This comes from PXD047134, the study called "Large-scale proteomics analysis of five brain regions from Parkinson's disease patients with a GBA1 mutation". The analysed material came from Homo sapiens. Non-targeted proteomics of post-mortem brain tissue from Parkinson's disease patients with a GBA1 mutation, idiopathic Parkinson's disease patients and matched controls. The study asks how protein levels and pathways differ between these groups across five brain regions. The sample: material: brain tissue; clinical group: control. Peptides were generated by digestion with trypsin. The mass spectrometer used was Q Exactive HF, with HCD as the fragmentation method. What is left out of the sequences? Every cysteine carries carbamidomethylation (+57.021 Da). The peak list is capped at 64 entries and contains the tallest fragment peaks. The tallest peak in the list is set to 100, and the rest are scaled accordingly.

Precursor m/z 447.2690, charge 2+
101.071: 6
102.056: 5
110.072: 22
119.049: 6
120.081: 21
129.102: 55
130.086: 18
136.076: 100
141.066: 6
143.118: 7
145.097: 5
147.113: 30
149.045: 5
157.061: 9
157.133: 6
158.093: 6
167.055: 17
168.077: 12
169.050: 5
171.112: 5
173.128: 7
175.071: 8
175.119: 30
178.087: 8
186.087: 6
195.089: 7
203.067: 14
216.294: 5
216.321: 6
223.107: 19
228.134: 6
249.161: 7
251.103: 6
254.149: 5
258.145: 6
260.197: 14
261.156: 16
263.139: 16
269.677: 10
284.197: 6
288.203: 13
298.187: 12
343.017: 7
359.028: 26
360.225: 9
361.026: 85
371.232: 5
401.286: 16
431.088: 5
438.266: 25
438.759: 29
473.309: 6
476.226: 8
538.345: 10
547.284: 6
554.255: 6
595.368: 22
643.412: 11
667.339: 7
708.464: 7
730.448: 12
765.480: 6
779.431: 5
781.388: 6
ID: QGIGHLLR (near certain)
Cleavages seen: 7 of 7; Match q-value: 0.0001; From protein: Spartin (SPART, Q8N0X7); Location: 48-55; Taxon: Homo sapiens; Neutral mass: 892.523 Da
Peak annotations:
a1 101.071
immonium H 110.072
a2 158.093
b2-18 168.077
y1 175.119
b2 186.087
internal-GIG 228.134
y4^2+ 269.677
y2 288.203
y5^2+ 298.187
y3 401.286
prec-18^2+ 438.266
prec-17^2+ 438.759
b5-17 476.226
y4 538.345
y5 595.368
y7 765.480